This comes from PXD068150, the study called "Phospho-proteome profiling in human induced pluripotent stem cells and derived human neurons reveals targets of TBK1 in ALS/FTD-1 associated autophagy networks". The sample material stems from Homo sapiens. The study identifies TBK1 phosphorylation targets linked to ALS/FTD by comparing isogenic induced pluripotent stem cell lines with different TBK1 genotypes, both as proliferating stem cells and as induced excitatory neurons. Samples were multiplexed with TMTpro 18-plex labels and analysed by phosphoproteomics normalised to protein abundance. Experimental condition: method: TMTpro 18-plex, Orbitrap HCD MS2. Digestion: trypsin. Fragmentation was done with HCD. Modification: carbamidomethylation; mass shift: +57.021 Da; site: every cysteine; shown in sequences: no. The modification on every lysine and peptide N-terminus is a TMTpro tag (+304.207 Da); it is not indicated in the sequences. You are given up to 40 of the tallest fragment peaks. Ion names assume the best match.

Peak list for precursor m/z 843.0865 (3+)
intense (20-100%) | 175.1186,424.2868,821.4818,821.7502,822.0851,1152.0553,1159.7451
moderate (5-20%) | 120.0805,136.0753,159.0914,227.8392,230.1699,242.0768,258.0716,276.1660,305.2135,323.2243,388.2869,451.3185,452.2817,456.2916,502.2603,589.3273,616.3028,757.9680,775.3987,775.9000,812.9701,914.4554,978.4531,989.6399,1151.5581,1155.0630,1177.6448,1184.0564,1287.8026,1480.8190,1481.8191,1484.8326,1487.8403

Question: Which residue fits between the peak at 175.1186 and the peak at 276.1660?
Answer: Gap of 101.0474 observed, consistent with residue mass 101.0477 for threonine (T).

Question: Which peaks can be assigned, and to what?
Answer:
821.7502	precursor-CH4SO+++
175.1186	y1
424.2868	a1
276.1660	y2
305.2135	whole tag
775.9000	y10++ isotope
914.4554	b5-CH4SO
775.3987	y10++
616.3028	y5
452.2817	b1
502.2603	y4
120.0805	imm. F
589.3273	y7++
159.0914	imm. W
136.0753	imm. Y
1177.6448	y7
978.4531	b5

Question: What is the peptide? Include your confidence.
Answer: FM(+15.99)YTDWADKENPETR (confidence 0.99)

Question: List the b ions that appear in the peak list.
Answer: b1 and b5.

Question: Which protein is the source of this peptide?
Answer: Neuroligin-4, X-linked (NLGN4X, Q8N0W4), residues 422 to 436; it is shared, with other genes numbering 1.

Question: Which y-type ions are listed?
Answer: y1, y2, y4, y5, y7 and y10.

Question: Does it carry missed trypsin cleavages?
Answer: 1 left uncut: after K9.